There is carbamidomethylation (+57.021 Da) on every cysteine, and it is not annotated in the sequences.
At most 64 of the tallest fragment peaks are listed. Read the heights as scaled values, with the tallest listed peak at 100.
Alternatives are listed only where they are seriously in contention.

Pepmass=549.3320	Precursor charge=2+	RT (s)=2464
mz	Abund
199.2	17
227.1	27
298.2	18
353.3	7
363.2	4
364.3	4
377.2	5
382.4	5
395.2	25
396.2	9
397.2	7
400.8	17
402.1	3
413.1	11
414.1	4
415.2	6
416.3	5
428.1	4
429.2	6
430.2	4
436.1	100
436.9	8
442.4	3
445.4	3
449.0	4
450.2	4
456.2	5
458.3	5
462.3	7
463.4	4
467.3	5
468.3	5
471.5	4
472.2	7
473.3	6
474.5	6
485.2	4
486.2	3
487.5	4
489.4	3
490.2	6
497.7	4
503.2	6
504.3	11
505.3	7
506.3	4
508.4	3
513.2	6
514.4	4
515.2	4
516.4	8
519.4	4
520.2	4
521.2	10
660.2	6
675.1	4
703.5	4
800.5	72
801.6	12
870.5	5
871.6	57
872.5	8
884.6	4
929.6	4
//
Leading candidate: LLAPVNETLK [strong]
Chemical formula: C50H88N12O15
Backbone bonds with an ion: 4 of 9
Organism: Trypanosoma cruzi
Neutral mass: 1096.649 Da
Residues whose order the peaks leave open: V5-N6, E7-K10
Fragment assignments: 490.2 y4 | 703.5 y6 | 800.5 y7 | 400.8 y7++ | 871.6 y8 | 436.1 y8++ | 227.1 b2 | 298.2 b3 | 395.2 b4 | 377.2 b4-H2O | 199.2 a2 | 396.2 b4 isotope | 801.6 y7 isotope | 872.5 y8 isotope

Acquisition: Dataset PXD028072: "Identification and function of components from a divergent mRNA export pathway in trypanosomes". Organism: Trypanosoma cruzi Dm28c. The sample: strain: Dm28c; genotype: wild type. Peptides were generated by digestion with trypsin. Data acquired on LTQ Orbitrap XL ETD. Expect fragment mass errors of up to 0.5 m/z.